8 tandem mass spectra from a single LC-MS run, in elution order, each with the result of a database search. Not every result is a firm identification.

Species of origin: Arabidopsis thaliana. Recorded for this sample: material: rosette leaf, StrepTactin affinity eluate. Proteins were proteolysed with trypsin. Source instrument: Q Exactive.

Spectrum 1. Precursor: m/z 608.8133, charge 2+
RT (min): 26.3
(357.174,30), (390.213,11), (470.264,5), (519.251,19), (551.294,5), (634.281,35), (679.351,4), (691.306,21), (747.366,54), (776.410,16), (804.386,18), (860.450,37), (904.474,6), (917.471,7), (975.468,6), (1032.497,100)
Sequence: AID(cam)LIDEAGSR - possible, 55%; (cam)-AIDLIDEAGSR - unlikely, 20%
Peaks accounted for (best match):
mz,ion
390.213,y4
519.251,y5
634.281,y6
747.366,y7
860.450,y8
1032.497,y9
357.174,b3
470.264,b4

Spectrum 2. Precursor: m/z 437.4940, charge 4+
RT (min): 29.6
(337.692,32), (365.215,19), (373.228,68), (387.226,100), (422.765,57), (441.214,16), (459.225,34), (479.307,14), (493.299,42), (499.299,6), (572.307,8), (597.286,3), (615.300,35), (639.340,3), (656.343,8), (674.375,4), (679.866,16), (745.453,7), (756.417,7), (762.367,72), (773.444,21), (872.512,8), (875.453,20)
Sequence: RRPYTVVLFD(-h2o)EIEK - unlikely, 25%; RRPYTVVLFDE(-h2o)IEK - unlikely, 15%
Peaks accounted for (best match):
mz,ion
615.300,y5
762.367,y6
875.453,y7
674.375,b5
337.692,b5²⁺
773.444,b6
387.226,b6²⁺
872.512,b7
493.299,b8²⁺
679.866,b11²⁺
597.286,y5-H2O
756.417,b6-NH3
745.453,a6

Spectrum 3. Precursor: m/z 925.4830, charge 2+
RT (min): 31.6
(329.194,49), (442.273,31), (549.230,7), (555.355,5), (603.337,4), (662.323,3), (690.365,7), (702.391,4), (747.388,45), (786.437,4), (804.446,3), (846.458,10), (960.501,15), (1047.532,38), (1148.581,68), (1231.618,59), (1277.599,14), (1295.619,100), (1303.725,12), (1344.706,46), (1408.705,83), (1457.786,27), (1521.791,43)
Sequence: NTLLIM(ox)TSNVGSS(fo)VIEK - likely, 70%; NTLLIM(ox)TSNVGS(fo)SVIEK - unlikely, 15%
Peaks accounted for (best match):
mz,ion
603.337,y5
690.365,y6
747.388,y7
846.458,y8
960.501,y9
1047.532,y10
1148.581,y11
1295.619,y12
1408.705,y13
1521.791,y14
442.273,b4
555.355,b5
702.391,b6
1231.618,y12-CH4SO
1277.599,y12-H2O
1344.706,y13-CH4SO
1457.786,y14-CH4SO

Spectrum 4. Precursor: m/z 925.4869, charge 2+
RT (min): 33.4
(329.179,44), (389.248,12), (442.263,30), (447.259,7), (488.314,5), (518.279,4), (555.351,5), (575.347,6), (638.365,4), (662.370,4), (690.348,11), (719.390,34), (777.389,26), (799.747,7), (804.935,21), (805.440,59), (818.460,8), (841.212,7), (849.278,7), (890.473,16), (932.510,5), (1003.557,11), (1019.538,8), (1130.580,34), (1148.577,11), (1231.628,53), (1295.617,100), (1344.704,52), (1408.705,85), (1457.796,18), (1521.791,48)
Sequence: NTLLIM(ox)T(fo)SNVGSSVIEK - likely, 80%; NTLLIM(ox)TS(fo)NVGSSVIEK - unlikely, 5%
Peaks accounted for (best match):
mz,ion
488.314,y4
575.347,y5
662.370,y6
719.390,y7
818.460,y8
932.510,y9
1019.538,y10
1148.577,y11
1295.617,y12
1408.705,y13
1521.791,y14
329.179,b3
442.263,b4
555.351,b5
1130.580,y11-H2O
1344.704,y13-CH4SO
1457.796,y14-CH4SO

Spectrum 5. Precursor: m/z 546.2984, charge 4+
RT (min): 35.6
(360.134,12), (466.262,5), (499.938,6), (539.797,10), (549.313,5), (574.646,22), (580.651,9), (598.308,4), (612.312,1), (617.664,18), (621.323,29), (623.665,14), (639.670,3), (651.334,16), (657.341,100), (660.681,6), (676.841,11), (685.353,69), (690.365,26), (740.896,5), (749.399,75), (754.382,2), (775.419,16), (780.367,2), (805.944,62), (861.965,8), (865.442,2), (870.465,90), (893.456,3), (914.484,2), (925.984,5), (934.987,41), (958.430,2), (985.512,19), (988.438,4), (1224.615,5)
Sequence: LVTEELKQYFRPEFLNR - confident, 99%
Chemical formula: C101H156N26O28; Share of listed intensity explained: 86%
Peaks accounted for:
mz,ion
549.313,y4
775.419,y6
466.262,y7²⁺
539.797,y8²⁺
621.323,y9²⁺
685.353,y10²⁺
749.399,y11²⁺
499.938,y11³⁺
805.944,y12²⁺
870.465,y13²⁺
580.651,y13³⁺
934.987,y14²⁺
623.665,y14³⁺
985.512,y15²⁺
657.341,y15³⁺
690.365,y16³⁺
914.484,y7-NH3
1224.615,y9-NH3
612.312,y9-H2O²⁺
676.841,y10-NH3²⁺
740.896,y11-NH3²⁺
861.965,y13-NH3²⁺
925.984,y14-H2O²⁺

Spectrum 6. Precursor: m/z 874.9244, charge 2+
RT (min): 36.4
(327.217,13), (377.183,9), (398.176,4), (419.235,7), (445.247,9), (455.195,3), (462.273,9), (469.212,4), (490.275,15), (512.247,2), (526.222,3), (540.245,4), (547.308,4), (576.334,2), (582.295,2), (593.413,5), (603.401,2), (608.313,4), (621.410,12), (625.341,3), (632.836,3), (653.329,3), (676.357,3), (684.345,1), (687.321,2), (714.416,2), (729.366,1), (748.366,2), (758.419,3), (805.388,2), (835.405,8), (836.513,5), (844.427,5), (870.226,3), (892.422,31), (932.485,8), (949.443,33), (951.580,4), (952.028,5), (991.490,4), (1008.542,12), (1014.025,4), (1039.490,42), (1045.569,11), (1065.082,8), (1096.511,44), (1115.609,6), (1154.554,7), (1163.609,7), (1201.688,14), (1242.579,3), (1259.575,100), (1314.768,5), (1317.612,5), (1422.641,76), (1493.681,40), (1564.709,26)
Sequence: ALAAYYFGSEEAM(cam)IR - possible, 60%; ALAAYYFGSEE(cam)AMIR - unlikely, 10%
Peaks accounted for (best match):
mz,ion
547.308,y4
805.388,y6
892.422,y7
949.443,y8
1096.511,y9
1259.575,y10
1422.641,y11
1493.681,y12
1564.709,y13
490.275,b5
653.329,b6
540.245,y9-NH3²⁺
462.273,a5
455.195,internal YFGS
469.212,internal AAYY

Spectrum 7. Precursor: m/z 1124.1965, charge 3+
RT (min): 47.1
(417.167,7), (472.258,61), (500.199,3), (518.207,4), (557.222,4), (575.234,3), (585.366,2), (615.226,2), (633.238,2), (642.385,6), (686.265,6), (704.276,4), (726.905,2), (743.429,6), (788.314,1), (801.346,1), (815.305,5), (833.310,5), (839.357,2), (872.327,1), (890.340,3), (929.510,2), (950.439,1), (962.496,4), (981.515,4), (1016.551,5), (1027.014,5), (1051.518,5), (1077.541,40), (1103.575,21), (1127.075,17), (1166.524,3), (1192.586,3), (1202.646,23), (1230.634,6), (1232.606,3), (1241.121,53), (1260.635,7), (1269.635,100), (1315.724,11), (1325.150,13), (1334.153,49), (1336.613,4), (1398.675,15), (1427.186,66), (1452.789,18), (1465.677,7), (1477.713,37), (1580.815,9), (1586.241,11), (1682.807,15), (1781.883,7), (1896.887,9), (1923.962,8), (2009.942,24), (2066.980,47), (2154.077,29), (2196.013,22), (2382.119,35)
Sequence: AESETGEEGPMVTES(fo)DIQHIVSSWTGIPVEK - probable, 85%
Chemical formula: C144H224N36O55S; Share of listed intensity explained: 68%
Peaks accounted for:
mz,ion
585.366,y5
642.385,y6
743.429,y7
929.510,y8
1016.551,y9
1103.575,y10
1202.646,y11
1315.724,y12
1452.789,y13
726.905,y13²⁺
1923.962,y17
962.496,y17²⁺
1027.014,y18²⁺
2154.077,y19
1077.541,y19²⁺
1127.075,y20²⁺
1192.586,y21²⁺
1241.121,y22²⁺
1269.635,y23²⁺
1334.153,y24²⁺
1398.675,y25²⁺
1427.186,y26²⁺
1477.713,y27²⁺
417.167,b4
518.207,b5
575.234,b6
704.276,b7
833.310,b8
890.340,b9
1232.606,y22-NH3²⁺
1260.635,y23-H2O²⁺
1325.150,y24-H2O²⁺
500.199,b5-H2O
557.222,b6-H2O
686.265,b7-H2O
815.305,b8-H2O
872.327,b9-H2O

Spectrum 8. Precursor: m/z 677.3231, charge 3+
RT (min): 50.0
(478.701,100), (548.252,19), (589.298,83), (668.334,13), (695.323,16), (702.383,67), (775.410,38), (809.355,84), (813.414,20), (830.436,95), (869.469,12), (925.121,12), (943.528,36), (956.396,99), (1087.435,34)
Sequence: (fo)-AHPDVFNM(ox)MLQILEDGR - likely, 70%
Peaks accounted for:
mz,ion
589.298,y5
702.383,y6
830.436,y7
943.528,y8
668.334,y11²⁺
548.252,b5
695.323,b6
809.355,b7
956.396,b8
478.701,b8²⁺
1087.435,b9
813.414,y7-NH3